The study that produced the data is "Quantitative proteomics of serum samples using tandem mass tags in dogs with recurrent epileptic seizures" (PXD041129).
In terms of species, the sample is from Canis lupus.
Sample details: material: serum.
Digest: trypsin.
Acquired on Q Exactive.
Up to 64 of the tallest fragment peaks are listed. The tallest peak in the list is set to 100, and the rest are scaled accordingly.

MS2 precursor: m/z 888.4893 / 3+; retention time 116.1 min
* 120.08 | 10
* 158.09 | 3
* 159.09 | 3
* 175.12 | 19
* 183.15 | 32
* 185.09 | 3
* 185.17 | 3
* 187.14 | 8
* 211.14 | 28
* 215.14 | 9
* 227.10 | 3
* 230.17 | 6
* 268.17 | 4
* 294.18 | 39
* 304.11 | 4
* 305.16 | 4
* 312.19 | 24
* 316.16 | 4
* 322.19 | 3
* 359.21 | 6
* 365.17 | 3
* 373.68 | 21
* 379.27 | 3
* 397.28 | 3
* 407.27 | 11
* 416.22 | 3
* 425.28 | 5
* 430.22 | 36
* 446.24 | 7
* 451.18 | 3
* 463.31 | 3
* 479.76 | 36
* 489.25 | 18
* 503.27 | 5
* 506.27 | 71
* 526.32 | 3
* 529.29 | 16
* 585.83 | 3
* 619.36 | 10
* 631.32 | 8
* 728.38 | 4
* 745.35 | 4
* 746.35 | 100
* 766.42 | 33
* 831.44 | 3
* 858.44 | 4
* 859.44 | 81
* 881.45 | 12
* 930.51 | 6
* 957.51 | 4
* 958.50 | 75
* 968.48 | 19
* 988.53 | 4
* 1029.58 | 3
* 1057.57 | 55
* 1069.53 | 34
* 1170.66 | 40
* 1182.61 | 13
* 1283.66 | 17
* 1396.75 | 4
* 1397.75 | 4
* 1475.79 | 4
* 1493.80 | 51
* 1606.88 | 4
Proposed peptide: [+229.1629]-ESGQDLVVLPLTITSDFIPSFR
Chance of being right: 0.99
Chemical formula: C119[13C]4H196N27[15N]O37
Precursor mass error: +1.5 ppm
Intensity explained: 83%
Bonds covered: 20 of 21
Protein's organism: Canis lupus
Measured neutral mass: 2662.446 Da
Residues whose order the peaks leave open: P19-S20
Marked peaks:
b5	746.35
b6	859.44
b7	958.50
y4	506.27
b8	1057.57
y13	1493.80
b9	1170.66
int PLT-18	294.18
y9	1069.53
y6	766.42
int LP-28	183.15
int LP	211.14
int PLT	312.19
y8	968.48
y1	175.12
y4-17	489.25
y11	1283.66
y10	1182.61
y7	881.45
y5	619.36
imm F	120.08
int LT	215.14
int LT-28	187.14
b4	631.32
b2	446.24
a7	930.51
whole tag	230.17
b1	359.21
int LPLT	425.28
b3	503.27
y14	1606.88
int TSD	304.11
y2-17	305.16
y12 isotope	1397.75
y12	1396.75
y13-18	1475.79
y1-17	158.09
a8	1029.58
y2	322.19
a6	831.44
int PS	185.09
int TSDF	451.18
int PLTIT	526.32